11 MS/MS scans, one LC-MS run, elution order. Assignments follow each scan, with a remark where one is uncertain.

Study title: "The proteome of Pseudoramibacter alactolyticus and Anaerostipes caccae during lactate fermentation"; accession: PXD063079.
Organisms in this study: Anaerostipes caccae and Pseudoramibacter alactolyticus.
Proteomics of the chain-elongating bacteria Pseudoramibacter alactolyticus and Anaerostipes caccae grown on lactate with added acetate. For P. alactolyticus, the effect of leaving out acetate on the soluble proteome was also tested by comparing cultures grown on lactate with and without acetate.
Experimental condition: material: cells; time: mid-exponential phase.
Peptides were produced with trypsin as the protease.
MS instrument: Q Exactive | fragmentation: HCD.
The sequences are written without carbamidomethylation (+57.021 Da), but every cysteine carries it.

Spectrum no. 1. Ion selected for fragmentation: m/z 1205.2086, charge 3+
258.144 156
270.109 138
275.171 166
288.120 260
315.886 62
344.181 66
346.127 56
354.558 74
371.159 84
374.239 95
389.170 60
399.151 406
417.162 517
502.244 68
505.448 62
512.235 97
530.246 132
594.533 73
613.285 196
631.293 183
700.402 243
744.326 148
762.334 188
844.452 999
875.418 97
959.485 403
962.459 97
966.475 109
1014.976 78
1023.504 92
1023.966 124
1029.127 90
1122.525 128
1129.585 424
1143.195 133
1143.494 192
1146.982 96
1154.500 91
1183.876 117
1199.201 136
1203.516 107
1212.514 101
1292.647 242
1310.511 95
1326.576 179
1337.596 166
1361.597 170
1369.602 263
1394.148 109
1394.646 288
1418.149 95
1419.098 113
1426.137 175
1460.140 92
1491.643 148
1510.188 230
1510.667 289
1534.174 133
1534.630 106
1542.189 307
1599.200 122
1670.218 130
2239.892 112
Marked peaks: 844.452 y8+; 417.162 b4+; 1129.585 y11+; 399.151 b4-H2O+; 959.485 y9+; 1542.189 y27++; 1394.646 y25-CH4SO++ iso1; 1369.602 y24++; 288.120 b3+; 700.402 y6+; 1292.647 y12+; 1510.188 y27-CH4SO++; 613.285 b6-H2O+; 762.334 b7+; 631.293 b6+; 1426.137 y25++; 275.171 y2+; 1337.596 y24-CH4SO++; 258.144 y2-NH3+; 744.326 b7-H2O+; 1491.643 y26++; 270.109 b3-H2O+; 1199.201 precursor-NH3+++; 530.246 b5+; 1394.148 y25-CH4SO++; 1203.516 y21-NH3++; 875.418 b8+; 512.235 b5-H2O+; 962.459 b9+; 374.239 y3+; 1154.500 y20++; 1014.976 y18-NH3++; 344.181 int(TEI); 346.127 int(DTE)
Putative peptide: ADTEITMLSLDDM[+15.9949]DDRDETHYGLN[+0.9840]GSPTQVQK with an M+1 precursor - 0.90
Bond coverage: 15 of 31

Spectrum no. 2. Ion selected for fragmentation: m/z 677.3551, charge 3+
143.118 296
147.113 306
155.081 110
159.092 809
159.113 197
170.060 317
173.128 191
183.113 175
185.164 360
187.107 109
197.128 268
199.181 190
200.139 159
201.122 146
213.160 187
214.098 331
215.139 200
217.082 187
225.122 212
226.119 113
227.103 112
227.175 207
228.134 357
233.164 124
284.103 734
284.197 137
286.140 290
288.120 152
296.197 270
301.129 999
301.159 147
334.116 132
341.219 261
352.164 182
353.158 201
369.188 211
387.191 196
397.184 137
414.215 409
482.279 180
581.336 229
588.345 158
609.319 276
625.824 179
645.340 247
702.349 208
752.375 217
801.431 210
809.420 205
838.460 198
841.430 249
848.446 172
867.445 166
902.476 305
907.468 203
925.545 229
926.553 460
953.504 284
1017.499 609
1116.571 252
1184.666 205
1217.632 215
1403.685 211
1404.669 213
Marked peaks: 301.129 b2+; 159.092 Imm-W; 284.103 b2-NH3+; 1017.499 y9+; 414.215 b3+; 147.113 y1+; 902.476 y8+; 286.140 int(VAD); 953.504 y9-CH4SO+; 609.319 y11++; 341.219 int(NIL); 1116.571 y10+; 645.340 y5+; 752.375 b14-H2O++; 1217.632 y11+; 1403.685 y13+; 801.431 y7+; 702.349 y13++; 288.120 int(ADT); 397.184 b3-NH3+; 284.197 int(LVA)
Putative peptide: WNILVADTVDTGVHTLM[+15.9949]K with an M+1 precursor - 0.90; or WNILVADTVDTGVH[+15.9949]TLMK with an M+1 precursor - 0.05
Bond coverage: 10 of 17

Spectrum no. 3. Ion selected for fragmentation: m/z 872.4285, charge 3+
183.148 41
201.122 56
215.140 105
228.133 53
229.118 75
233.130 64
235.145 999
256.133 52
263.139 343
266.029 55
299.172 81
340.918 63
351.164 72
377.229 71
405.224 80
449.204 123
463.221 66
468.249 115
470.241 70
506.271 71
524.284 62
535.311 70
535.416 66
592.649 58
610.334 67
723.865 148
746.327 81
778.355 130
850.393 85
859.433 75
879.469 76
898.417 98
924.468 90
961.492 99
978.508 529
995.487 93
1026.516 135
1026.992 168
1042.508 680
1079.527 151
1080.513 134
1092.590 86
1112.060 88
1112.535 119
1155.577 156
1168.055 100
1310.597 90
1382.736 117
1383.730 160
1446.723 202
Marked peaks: 235.145 a2+; 1042.508 y8+; 978.508 y8-CH4SO+; 263.139 b2+; 1446.723 y12+; 1026.992 y18++; 1155.577 y9+; 723.865 y12++; 449.204 b4+; 1168.055 y21-NH3++; 405.224 int(PGHI); 229.118 int(VE)
Putative peptide: YVEGLSVMMGTPGHIPVYNQM[+15.9949]FK with an M+1 precursor - 0.80; or YVEGLSVMMGTPGHIP[+15.9949]VYNQMFK with an M+1 precursor - 0.05

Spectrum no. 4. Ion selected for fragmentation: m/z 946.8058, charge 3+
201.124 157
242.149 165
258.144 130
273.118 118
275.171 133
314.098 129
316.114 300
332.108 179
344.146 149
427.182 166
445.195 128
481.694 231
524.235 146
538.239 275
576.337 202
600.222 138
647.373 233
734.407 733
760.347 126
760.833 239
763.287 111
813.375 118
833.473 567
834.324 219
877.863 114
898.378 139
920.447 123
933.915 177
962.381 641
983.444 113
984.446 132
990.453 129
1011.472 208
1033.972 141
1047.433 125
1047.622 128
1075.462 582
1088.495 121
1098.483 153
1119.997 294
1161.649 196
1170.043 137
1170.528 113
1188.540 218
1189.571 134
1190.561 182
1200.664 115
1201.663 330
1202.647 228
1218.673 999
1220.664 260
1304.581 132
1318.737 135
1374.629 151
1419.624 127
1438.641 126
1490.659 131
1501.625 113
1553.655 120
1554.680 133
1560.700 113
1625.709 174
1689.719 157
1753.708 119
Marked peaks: 1218.673 y12+; 734.407 y7+; 962.381 b8+; 1075.462 b9+; 833.473 y8+; 1201.663 y12-H2O+ iso1; 538.239 b9++; 647.373 y6+; 481.694 b8++; 834.324 b7+; 1188.540 b10+; 1011.472 b9-CH4SO+; 576.337 y5+; 1161.649 y11+; 332.108 int(DDT); 242.149 int(QI); 201.124 int(TV); 344.146 int(IDD); 898.378 b8-CH4SO+; 600.222 b5+; 275.171 y2+; 258.144 y2-NH3+; 314.098 int(DDT-H2O); 445.195 int(IDDT); 273.118 int(GNT); 1200.664 y12-H2O+; 1170.528 b10-H2O+; 1501.625 b13-H2O+; 763.287 b6+
Putative peptide: SNNHM[+15.9949]YAQIIDDTVGNTLVSASTLQK with an M+2 precursor - 0.90; or SNNH[+15.9949]MYAQIIDDTVGNTLVSASTLQK with an M+2 precursor - 0.10
Bond coverage: 13 of 25

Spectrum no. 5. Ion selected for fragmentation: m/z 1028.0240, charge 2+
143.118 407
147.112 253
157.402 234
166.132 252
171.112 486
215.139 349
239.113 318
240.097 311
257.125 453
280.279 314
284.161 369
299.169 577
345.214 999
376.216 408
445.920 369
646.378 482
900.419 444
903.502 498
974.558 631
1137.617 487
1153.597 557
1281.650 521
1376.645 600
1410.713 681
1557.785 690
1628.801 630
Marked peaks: none
Putative peptide: not identified

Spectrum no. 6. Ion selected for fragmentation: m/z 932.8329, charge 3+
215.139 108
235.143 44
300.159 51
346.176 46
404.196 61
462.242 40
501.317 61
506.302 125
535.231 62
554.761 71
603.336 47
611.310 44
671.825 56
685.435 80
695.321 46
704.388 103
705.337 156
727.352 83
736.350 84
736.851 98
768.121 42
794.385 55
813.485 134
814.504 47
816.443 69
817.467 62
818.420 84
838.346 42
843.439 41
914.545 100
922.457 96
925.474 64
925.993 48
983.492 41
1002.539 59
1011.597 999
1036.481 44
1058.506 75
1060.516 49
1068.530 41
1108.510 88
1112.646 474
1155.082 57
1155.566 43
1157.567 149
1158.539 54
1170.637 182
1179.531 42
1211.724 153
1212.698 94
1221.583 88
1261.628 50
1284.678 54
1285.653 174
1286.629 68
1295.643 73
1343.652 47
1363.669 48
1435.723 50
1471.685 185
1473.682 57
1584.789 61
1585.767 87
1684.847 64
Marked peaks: 1011.597 y11+; 1112.646 y12+; 1471.685 b13+; 1211.724 y13+; 1157.567 b10+; 813.485 y9+; 506.302 y11++; 914.545 y10+; 736.851 b13++ iso1; 736.350 b13++; 727.352 b13-H2O++; 685.435 y7+; 1058.506 b9+; 925.474 b8-H2O+; 501.317 y5+; 1584.789 b14+; 671.825 b12++; 300.159 int(GEL); 695.321 int(PLHMTD); 346.176 b3-H2O+; 983.492 b18-NH3++
Putative peptide: YSIPLHMTDVQGELVTPTGAAIAAAIR with an M+1 precursor - 0.90
Bond coverage: 11 of 26

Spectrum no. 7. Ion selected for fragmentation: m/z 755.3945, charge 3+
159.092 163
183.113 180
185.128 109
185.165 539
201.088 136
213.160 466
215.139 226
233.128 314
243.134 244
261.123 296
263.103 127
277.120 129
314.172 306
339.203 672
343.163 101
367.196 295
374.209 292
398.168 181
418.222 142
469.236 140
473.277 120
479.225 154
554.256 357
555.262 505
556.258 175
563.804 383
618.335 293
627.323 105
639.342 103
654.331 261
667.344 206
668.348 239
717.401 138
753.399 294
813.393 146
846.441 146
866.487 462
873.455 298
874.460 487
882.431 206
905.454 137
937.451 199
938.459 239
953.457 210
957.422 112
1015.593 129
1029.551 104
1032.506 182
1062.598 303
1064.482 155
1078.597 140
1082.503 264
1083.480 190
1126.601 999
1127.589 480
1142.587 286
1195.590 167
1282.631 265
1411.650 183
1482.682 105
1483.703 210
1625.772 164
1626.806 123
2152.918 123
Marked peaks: 185.165 a2+; 213.160 b2+; 1282.631 y11+; 1082.503 y9+; 953.457 y8+; 882.431 y7+; 1411.650 y12+; 1195.590 y10+; 1064.482 y9-H2O+; 1482.682 y13+
Putative peptide: LVLEAIAAAESIEASEEDFKK with an M+1 precursor - 0.90
Bond coverage: 8 of 20

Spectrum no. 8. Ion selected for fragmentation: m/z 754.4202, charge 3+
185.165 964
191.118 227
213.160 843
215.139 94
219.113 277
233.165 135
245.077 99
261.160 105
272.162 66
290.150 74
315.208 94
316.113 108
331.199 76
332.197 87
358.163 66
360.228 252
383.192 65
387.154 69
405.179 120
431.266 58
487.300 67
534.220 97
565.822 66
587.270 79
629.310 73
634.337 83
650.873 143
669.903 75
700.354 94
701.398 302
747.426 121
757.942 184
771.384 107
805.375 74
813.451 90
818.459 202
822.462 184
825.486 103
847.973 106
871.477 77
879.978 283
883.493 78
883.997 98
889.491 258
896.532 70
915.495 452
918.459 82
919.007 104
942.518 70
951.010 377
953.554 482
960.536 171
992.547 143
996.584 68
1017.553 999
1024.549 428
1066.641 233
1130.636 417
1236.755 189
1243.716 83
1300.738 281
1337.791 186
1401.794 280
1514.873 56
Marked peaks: 1017.553 y10+; 185.165 a2+; 213.160 b2+; 953.554 y10-CH4SO+; 915.495 y18++; 1024.549 y20++; 1130.636 y11+; 951.010 y19++; 701.398 y14++; 879.978 y17++; 1401.794 y14+; 219.113 int(FA); 889.491 y8+; 360.228 b3+; 1066.641 y11-CH4SO+; 191.118 int(FA-CO); 818.459 y7+; 1337.791 y14-CH4SO+; 822.462 y16++; 757.942 y15++; 960.536 y9+; 650.873 y13++; 992.547 y20-CH4SO++; 233.165 int(LF-CO); 747.426 y6+; 405.179 int(FAAD); 316.113 int(ADE); 847.973 y17-CH4SO++; 261.160 int(LF); 245.077 int(DE); 883.997 y18-CH4SO++ iso1; 215.139 int(LT); 813.451 y16-H2O++; 332.197 int(LFA); 634.337 y5+; 883.493 y18-CH4SO++; 871.477 y8-H2O+; 331.199 y3+; 290.150 int(FAA); 942.518 y9-H2O+; 896.532 y9-CH4SO+; 387.154 int(AADE); 487.300 y4+; 272.162 int(LTG); 358.163 int(DEL); 565.822 y11++; 431.266 b4+; 1514.873 y15+
Putative peptide: VLFAADELTGLIGAAALM[+15.9949]RPSK with an M+1 precursor - 0.99
Bond coverage: 17 of 21

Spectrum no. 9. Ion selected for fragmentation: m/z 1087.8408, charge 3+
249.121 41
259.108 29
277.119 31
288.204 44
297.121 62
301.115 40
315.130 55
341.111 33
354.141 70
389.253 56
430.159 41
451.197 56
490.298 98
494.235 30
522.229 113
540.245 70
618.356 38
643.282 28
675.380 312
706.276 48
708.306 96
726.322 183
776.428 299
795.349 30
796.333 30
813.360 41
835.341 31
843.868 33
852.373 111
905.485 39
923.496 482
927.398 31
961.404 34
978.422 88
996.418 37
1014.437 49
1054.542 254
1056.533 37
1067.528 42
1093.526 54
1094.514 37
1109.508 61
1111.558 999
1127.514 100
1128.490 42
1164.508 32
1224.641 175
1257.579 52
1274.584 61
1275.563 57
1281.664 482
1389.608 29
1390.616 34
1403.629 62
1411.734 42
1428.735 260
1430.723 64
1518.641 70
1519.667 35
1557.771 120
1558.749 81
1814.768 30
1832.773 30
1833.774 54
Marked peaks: 1111.558 y10+; 1281.664 y12+; 923.496 y8+; 675.380 y6+; 776.428 y7+; 1428.735 y13+; 1054.542 y9+; 726.322 b7+; 1224.641 y11+; 1557.771 y14+; 522.229 b6-H2O+; 1127.514 b11+; 490.298 y4+; 708.306 b7-H2O+; 354.141 b4-H2O+; 1518.641 b14+; 540.245 b6+; 297.121 b3-H2O+; 1403.629 b13+; 1109.508 b11-H2O+; 1274.584 b12+; 451.197 b5-H2O+; 389.253 y3+; 315.130 b3+; 1833.774 b17+ iso1; 1014.437 b10+; 288.204 y2+; 813.360 b8+; 430.159 int(EDNA); 301.115 int(DNA); 905.485 y8-H2O+; 618.356 y5+; 996.418 b10-H2O+; 927.398 b9+; 277.119 int(FE); 795.349 b8-H2O+; 1814.768 b17-H2O+; 1832.773 b17+; 796.333 b8-NH3+; 259.108 int(FE-H2O); 643.282 int(PAWSNS)
Putative peptide: EGQGPAWSNSLFEDNAEFGLGMFTGQTTLR with an M+1 precursor - 0.99
Bond coverage: 23 of 29

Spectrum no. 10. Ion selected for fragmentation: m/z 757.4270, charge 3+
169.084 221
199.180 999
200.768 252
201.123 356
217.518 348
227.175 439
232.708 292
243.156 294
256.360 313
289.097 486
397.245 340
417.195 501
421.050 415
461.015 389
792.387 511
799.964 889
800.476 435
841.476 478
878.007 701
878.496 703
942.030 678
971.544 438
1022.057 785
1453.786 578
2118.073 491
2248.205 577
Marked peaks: 199.180 a2+; 799.964 y15++; 1022.057 y20++; 878.007 y17++; 942.030 y19++; 289.097 int(CGA); 841.476 b9+; 227.175 b2+
Putative peptide: LLCGAGVGITADILDRVDALVK with an M+1 precursor - 0.60; or something else - 0.40

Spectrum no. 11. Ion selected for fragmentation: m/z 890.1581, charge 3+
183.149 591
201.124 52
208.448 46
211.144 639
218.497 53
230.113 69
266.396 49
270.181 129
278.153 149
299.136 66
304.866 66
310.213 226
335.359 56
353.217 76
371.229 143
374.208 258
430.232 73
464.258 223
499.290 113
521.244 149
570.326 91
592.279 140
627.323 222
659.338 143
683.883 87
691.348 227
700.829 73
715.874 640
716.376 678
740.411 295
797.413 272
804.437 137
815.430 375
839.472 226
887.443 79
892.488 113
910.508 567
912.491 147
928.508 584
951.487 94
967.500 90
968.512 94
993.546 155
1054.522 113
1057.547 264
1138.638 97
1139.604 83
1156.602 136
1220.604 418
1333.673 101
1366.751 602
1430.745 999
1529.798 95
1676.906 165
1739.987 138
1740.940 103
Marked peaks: 1430.745 y12+; 716.376 y12++ iso1; 715.874 y12++; 211.144 int(IP); 1366.751 y12-CH4SO+; 183.149 int(IP-CO); 928.508 b10+; 910.508 y8+; 1220.604 y10+; 815.430 b9+; 740.411 y6+; 797.413 b9-H2O+; 1057.547 y9+; 374.208 int(PLY); 691.348 int(PLYM[+15.9949]AV); 839.472 y7+; 310.213 int(PIV); 464.258 y4+; 627.323 y5+; 993.546 y9-CH4SO+; 278.153 y2+; 521.244 int(PLYM[+15.9949]); 371.229 b4+; 592.279 int(PLYM[+15.9949]A); 1156.602 y10-CH4SO+; 270.181 b3+; 892.488 y8-H2O+; 499.290 b5+; 1740.940 b17-NH3+; 1333.673 y11+; 1138.638 b12+; 1529.798 y13+; 570.326 b6+; 353.217 b4-H2O+; 230.113 int(TQ); 201.124 int(VT)
Putative peptide: GLVTQASSAIPIVPLYM[+15.9949]AVLYSVMK with an M+1 precursor - 0.99
Bond coverage: 17 of 24